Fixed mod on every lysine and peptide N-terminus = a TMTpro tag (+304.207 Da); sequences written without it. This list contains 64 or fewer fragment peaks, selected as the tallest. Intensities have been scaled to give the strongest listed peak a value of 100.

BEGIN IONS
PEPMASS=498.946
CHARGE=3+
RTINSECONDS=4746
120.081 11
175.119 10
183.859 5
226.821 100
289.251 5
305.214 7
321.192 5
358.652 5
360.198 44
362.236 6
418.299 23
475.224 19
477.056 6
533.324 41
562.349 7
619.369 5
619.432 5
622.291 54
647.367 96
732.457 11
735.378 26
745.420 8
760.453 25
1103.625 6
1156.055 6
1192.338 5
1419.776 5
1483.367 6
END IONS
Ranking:
* LDNILFDQGR (confidence 0.99)
PTMs: only the fixed ones
Formula: C60[13C]7H108N16[15N]2O20
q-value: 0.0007
Stretches of unproven order: Q8-G9
Matched peaks: y1 = 175.119, y3 = 360.198, y4 = 475.224, y5 = 622.291, y6 = 735.378, b1 = 418.299, b2 = 533.324, b3 = 647.367, b4 = 760.453, a3 = 619.369, a4 = 732.457, imm. F = 120.081, intact tag = 305.214

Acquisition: Proteins were cut into peptides with trypsin. Spectrometer: Orbitrap Fusion Lumos.